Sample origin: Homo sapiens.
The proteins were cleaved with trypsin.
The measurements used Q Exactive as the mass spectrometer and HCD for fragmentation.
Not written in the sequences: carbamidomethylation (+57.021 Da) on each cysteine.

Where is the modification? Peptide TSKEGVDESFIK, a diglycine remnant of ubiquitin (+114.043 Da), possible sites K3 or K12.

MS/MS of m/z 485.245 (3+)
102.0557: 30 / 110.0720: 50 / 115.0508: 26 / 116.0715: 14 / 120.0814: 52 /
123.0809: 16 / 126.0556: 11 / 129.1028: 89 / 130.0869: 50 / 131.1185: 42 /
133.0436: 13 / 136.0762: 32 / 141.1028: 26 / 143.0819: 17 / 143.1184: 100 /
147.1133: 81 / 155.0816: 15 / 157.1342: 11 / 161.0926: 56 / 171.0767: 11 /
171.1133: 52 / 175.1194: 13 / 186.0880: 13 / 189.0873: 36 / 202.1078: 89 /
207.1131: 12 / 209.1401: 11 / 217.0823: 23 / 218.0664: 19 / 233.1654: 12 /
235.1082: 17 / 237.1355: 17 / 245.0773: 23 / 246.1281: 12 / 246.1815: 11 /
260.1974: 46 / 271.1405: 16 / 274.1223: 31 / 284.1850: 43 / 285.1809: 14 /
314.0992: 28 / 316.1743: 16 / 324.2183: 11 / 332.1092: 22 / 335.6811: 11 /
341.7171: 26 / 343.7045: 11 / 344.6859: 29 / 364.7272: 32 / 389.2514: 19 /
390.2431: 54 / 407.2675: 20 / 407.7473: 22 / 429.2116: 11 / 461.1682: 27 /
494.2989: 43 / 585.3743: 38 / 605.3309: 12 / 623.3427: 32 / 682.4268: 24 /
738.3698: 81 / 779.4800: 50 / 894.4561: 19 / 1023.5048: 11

The modification lies on K3, hence TSK(+114.04)EGVDESFIK. y1 at 147.1133, y2 at 260.1974 and y6 at 738.3698 can be explained by K3 but not by K12.

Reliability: 99%
Identified fragments: 147.11 is y1, 260.20 is y2, 407.27 is y3, 494.30 is y4, 623.34 is y5, 738.37 is y6, 894.46 is y8, 1023.50 is y9, 189.09 is b2, 129.10 is y1-H2O, 130.09 is y1-NH3, 390.24 is y3-NH3, 605.33 is y5-H2O, 171.08 is b2-H2O, 207.11 is b3-H2O^2, 161.09 is a2, 314.10 is internal DES-H2O, 332.11 is internal DES, 429.21 is internal K(+114.04)EG, 102.06 is E immonium, 120.08 is F immonium